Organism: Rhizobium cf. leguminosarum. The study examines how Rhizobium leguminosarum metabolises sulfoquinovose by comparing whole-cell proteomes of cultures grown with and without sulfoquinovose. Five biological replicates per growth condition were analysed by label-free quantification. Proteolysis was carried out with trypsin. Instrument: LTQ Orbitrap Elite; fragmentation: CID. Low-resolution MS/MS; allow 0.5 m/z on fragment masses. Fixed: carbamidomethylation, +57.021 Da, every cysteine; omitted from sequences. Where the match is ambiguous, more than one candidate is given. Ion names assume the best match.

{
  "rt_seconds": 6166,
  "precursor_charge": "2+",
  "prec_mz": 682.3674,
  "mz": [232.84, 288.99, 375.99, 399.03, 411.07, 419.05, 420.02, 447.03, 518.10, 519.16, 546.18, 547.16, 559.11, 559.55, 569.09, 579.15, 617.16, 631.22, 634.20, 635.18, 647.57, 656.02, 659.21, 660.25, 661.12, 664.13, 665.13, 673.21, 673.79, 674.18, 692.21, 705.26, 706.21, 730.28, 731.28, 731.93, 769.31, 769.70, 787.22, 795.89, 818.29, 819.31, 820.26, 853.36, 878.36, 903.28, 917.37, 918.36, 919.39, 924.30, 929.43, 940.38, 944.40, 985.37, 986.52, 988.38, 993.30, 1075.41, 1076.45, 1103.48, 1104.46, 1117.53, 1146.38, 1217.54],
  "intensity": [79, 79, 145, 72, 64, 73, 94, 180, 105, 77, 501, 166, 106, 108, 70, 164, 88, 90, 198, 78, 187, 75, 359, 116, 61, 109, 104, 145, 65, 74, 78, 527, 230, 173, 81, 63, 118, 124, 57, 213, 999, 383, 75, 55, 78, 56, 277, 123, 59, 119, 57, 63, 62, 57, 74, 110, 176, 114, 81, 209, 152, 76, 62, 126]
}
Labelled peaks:
288.99 → y3
420.02 → y4
519.16 → y5
634.20 → y6
705.26 → y7
818.29 → y8
917.37 → y9
988.38 → y10
1103.48 → y11
375.99 → b3
447.03 → b4
546.18 → b5
659.21 → b6
730.28 → b7
944.40 → b9
1075.41 → b10
1146.38 → b11
1217.54 → b12
419.05 → a4
518.10 → a5
631.22 → a6
673.21 → prec-H2O++
547.16 → b5 13C
635.18 → y6 13C
660.25 → b6 13C
706.21 → y7 13C
731.28 → b7 13C
819.31 → y8 13C
918.36 → y9 13C
1076.45 → b10 13C
1104.46 → y11 13C
Proposed peptide: LFDAVIADVMAAK 0.99
Mods: none
Formula: C62H102N14O18S
Theoretical neutral mass: 1362.7217 Da
Mass error: -1.1 ppm
Explained intensity: 67%
Backbone bonds with an ion: 11 of 12
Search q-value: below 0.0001
Stretches of unproven order: L1-F2